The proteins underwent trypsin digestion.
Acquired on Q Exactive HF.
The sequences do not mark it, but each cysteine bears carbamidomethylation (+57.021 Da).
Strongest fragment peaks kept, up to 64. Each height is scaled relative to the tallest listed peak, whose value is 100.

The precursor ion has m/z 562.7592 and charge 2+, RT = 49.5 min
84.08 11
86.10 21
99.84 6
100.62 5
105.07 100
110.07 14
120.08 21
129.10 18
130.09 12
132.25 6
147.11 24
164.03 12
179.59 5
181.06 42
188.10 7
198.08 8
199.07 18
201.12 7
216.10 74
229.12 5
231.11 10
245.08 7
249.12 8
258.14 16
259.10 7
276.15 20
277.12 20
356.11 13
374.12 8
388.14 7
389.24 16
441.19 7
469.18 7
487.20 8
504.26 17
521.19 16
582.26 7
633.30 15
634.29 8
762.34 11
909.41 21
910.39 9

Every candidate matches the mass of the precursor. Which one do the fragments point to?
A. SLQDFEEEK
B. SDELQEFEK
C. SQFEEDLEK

C, peptide SQFEEDLEK.

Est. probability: 99%
What each peak is: b2 216.10 | y1 147.11 | imm L/I 86.10 | y7 909.41 | imm F 120.08 | y2 276.15 | internal-FE 277.12 | y1-H2O 129.10 | b2-NH3 199.07 | y4 504.26 | y3 389.24 | y2-H2O 258.14 | y5 633.30 | y1-NH3 130.09 | imm K-NH3 84.08 | y6 762.34 | b2-H2O 198.08 | internal-EEDL 487.20 | internal-FE-CO 249.12 | internal-DL-CO 201.12 | a2 188.10 | internal-DL 229.12